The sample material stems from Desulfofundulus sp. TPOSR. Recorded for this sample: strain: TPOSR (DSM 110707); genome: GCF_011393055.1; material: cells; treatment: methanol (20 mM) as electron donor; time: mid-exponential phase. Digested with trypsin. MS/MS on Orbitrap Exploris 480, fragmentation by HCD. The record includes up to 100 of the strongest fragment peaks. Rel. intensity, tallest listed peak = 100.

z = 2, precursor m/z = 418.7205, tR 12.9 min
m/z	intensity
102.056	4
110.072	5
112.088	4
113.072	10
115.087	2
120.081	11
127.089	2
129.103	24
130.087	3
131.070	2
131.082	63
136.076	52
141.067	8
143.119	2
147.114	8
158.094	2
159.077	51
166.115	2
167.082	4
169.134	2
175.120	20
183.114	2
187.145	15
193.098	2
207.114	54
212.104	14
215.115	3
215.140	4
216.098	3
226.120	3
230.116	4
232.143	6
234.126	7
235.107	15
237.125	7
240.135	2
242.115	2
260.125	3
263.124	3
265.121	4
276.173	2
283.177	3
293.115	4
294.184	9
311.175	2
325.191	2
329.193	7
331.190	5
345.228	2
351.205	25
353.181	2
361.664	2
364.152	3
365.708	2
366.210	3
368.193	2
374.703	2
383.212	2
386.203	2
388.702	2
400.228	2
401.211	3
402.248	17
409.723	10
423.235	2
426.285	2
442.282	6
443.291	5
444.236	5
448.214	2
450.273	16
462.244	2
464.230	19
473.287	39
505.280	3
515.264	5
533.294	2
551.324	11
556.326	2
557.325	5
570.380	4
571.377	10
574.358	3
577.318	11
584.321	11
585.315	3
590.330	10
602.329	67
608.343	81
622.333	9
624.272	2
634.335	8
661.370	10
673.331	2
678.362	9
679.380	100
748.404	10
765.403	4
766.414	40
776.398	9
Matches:
1. AYEAGLGR, probability 99%
Modified residues: none | Theoretical neutral mass: 835.4188 Da | Share of listed intensity explained: 28% | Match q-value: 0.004 | Termini: one end was not made by the enzyme | Residues the ladder does not order: none
Fragment ions:
m/z 102.056: imm(E)
m/z 112.088: imm(R-NH3)
m/z 136.076: imm(Y)
m/z 158.094: y1-NH3
m/z 175.120: y1
m/z 207.114: a2
m/z 215.115: y2-NH3
m/z 232.143: y2
m/z 235.107: b2
m/z 345.228: y3
m/z 364.152: b3
m/z 402.248: y4
m/z 473.287: y5
m/z 584.321: y6-H2O
m/z 602.329: y6
m/z 765.403: y7